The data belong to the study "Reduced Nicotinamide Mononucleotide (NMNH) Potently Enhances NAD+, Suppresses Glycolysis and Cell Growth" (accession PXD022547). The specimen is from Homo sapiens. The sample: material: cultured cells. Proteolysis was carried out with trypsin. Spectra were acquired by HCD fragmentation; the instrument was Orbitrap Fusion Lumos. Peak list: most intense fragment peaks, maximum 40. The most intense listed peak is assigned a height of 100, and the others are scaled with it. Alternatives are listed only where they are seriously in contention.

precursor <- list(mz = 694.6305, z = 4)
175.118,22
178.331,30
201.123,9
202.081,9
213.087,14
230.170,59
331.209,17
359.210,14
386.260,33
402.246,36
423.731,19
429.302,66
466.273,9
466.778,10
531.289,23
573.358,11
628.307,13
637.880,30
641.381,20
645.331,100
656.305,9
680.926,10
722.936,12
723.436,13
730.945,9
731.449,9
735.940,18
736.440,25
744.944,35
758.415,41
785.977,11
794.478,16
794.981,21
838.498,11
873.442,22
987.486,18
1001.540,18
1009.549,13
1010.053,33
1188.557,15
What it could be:
  AK(tmt)PDFK(tmt)ELTVSNNDINEAGVR, probability 99%
Elemental formula: C115[13C]8H201N31[15N]2O39; Theoretical neutral mass: 2774.4969 Da; Precursor mass error: -1.4 ppm; Backbone bonds with an ion: 14 of 20; Taxon: Homo sapiens; Measured neutral mass: 2774.493 Da; Residues whose order the peaks leave open: A1-K2, P3-D4, F5-K6, L8-T9, S11-N12, G19-V20
Identified fragments:
y1: 175.118
int. TV: 201.123
int. SN: 202.081
int. PD: 213.087
whole tag: 230.170
y3: 331.209
y4: 402.246
b2: 429.302
y5: 531.289
b6++: 573.358
y6-NH3: 628.307
b7++: 637.880
b4: 641.381
y6: 645.331
b9-H2O++: 735.940
b9-H2O++ M+1: 736.440
b9++: 744.944
y7: 758.415
b10++: 794.478
b10++ M+1: 794.981
y8: 873.442
y9: 987.486
b14++: 1009.549
y11: 1188.557